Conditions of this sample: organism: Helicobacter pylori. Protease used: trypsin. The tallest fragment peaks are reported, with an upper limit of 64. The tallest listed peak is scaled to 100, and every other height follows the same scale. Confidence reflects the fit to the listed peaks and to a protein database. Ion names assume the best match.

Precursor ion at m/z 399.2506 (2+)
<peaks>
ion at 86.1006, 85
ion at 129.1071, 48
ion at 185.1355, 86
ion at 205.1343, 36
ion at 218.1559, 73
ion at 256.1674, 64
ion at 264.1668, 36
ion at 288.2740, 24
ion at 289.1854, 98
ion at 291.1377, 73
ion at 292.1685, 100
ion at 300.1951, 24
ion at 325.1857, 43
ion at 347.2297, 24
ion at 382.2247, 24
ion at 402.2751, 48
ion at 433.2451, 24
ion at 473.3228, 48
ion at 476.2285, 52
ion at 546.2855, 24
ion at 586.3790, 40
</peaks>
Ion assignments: 218.1559 y2+ +AK, 289.1854 y3+ +A, 402.2751 y4+ +L, 473.3228 y5+ +A, 586.3790 y6+ +I, 325.1857 b3+ +NPI, 256.1674 internal ALA
Proposed peptide: NPIALAAK (0.99)
PTMs: none
Formula: C36H64N10O10
Calculated monoisotopic mass: 796.4807 Da
Mass error: +7.5 ppm
Matched intensity: 39%
Precursor neutral mass: 796.487 Da
Order not shown by the fragments: N1-P2, A7-K8